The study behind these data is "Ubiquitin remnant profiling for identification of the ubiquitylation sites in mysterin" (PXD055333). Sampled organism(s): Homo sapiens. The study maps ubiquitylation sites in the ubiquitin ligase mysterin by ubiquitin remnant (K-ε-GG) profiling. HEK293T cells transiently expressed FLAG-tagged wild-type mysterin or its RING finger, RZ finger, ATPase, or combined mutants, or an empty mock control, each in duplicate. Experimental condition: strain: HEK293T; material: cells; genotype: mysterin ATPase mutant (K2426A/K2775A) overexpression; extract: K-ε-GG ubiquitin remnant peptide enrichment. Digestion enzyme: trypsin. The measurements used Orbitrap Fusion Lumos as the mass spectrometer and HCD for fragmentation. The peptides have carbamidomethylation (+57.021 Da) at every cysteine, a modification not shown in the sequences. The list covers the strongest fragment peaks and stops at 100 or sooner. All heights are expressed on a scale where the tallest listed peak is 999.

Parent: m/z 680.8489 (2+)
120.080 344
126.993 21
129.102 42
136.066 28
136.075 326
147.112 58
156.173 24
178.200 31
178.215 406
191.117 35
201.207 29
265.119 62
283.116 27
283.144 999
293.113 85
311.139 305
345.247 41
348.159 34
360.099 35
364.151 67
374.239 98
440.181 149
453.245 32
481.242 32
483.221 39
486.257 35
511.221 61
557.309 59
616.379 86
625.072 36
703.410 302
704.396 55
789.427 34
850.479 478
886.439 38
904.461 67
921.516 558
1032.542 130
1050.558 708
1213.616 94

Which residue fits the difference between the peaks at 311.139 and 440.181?
The step is 129.042; glutamate (E) has residue mass 129.043 and matches it.

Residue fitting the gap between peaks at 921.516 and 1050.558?
The gap is 129.042, which matches glutamate (E), residue mass 129.043.

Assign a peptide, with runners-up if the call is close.
FYEAFSK(+114.04)NLK [99%]

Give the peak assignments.
| m/z | ion |
|---|---|
| 120.08 | imm. F |
| 129.10 | y1-H2O |
| 136.08 | imm. Y |
| 147.11 | y1 |
| 265.12 | int. YE-CO |
| 283.14 | a2 |
| 293.11 | int. YE |
| 311.14 | b2 |
| 364.15 | int. YEA |
| 374.24 | y3 |
| 440.18 | b3 |
| 483.22 | a4 |
| 511.22 | b4 |
| 616.38 | y4 |
| 703.41 | y5 |
| 850.48 | y6 |
| 921.52 | y7 |
| 1032.54 | y8-H2O |
| 1050.56 | y8 |
| 1213.62 | y9 |